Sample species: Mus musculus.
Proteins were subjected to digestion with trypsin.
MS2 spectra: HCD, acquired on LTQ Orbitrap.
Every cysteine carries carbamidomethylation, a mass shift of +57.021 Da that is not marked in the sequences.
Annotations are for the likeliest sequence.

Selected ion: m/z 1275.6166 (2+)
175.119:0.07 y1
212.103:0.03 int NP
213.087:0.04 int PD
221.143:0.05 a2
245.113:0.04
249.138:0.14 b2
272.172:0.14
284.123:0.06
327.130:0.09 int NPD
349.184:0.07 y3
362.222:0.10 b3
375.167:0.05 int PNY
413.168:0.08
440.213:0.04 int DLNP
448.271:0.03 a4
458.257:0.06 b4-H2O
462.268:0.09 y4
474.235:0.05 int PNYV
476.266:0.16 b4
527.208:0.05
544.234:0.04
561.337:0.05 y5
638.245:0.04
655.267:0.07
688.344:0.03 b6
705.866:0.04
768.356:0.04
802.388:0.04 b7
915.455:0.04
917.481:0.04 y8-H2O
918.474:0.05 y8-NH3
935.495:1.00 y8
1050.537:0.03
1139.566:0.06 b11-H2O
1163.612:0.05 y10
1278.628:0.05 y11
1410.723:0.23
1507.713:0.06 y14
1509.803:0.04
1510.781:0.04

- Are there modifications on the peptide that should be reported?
  Yes. To be listed: a deuterated dimethyl label on the N-terminus.

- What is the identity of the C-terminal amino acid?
  R = arginine.

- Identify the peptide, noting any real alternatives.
  [+32.0564]-TDLNPDNLQGGDDLDPNYVLSSR
Match confidence: strong

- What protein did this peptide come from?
  Creatine kinase B-type (Ckb, Q04447), residues 108 to 130.

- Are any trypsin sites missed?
  There are none.